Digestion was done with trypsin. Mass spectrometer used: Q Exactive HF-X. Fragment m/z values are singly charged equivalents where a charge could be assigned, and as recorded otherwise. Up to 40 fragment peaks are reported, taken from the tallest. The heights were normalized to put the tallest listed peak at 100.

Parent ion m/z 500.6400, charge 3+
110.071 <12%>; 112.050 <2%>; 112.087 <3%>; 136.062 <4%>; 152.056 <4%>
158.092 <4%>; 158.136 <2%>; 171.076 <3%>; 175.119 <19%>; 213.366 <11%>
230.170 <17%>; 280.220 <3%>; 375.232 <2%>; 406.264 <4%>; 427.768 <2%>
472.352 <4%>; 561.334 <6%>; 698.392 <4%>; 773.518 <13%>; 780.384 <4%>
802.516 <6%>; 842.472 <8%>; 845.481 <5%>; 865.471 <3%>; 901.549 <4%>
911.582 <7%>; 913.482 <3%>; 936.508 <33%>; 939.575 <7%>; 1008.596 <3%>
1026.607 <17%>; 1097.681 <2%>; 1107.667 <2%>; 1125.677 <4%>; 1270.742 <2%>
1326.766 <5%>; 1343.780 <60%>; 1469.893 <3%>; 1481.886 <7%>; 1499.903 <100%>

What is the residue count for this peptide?
9 residues long.

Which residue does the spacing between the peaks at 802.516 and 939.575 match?
Here the gap is 137.059, a match for histidine (H) with its residue mass of 137.059.

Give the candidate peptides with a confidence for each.
(+229.16)-K(+229.16)SQHSVLSR (high)

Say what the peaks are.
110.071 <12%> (imm(H)); 112.050 <2%> (?); 112.087 <3%> (imm(R-NH3)); 136.062 <4%> (?); 152.056 <4%> (?)
158.092 <4%> (y1-NH3); 158.136 <2%> (?); 171.076 <3%> (?); 175.119 <19%> (y1); 213.366 <11%> (?)
230.170 <17%> (tag ion); 280.220 <3%> (?); 375.232 <2%> (y3); 406.264 <4%> (?); 427.768 <2%> (?)
472.352 <4%> (?); 561.334 <6%> (y5); 698.392 <4%> (y6); 773.518 <13%> (?); 780.384 <4%> (?)
802.516 <6%> (b3); 842.472 <8%> (?); 845.481 <5%> (?); 865.471 <3%> (?); 901.549 <4%> (?)
911.582 <7%> (a4); 913.482 <3%> (y8); 936.508 <33%> (?); 939.575 <7%> (b4); 1008.596 <3%> (b5-H2O)
1026.607 <17%> (b5); 1097.681 <2%> (a6); 1107.667 <2%> (b6-H2O); 1125.677 <4%> (b6); 1270.742 <2%> (?)
1326.766 <5%> (?); 1343.780 <60%> (?); 1469.893 <3%> (?); 1481.886 <7%> (?); 1499.903 <100%> (parent)